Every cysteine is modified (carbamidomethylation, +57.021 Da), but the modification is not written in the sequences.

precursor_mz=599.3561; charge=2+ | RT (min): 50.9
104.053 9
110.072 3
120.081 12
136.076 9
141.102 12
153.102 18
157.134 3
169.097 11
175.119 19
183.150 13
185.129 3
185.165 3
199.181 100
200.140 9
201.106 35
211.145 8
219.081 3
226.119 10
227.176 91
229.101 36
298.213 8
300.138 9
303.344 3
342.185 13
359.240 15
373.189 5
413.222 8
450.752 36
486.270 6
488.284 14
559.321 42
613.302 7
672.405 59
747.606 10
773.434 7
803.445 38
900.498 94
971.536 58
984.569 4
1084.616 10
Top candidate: ILAPMLAEAIR, 99%
Modified residues: none; Formula: C54H96N14O14S; Calculated mass: 1196.6951 Da; Mass error: +2.1 ppm; Matched intensity: 86%; Backbone bonds with an ion: 9 of 10; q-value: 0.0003; Residues whose order the peaks leave open: A9-I10
Peak annotations:
104.053	M immonium
141.102	int. AP-CO
157.134	int. LA-CO
169.097	int. AP
175.119	y1
185.129	int. LA
199.181	a2
201.106	int. PM-CO
227.176	b2
229.101	int. PM
298.213	b3
300.138	int. APM
342.185	int. PML
359.240	y3
413.222	int. LAPM
450.752	y8++
486.270	y9++
488.284	y4
559.321	y5
613.302	int. PMLAEA
672.405	y6
803.445	y7
900.498	y8
971.536	y9
1084.616	y10

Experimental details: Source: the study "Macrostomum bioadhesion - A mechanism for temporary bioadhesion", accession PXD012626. The biological source of the sample is Macrostomum lignano. Sample conditions: strain: DV1; material: tail tissue; extract: deglycosylated. The sample was digested using trypsin. Spectra were recorded on Q Exactive using HCD fragmentation.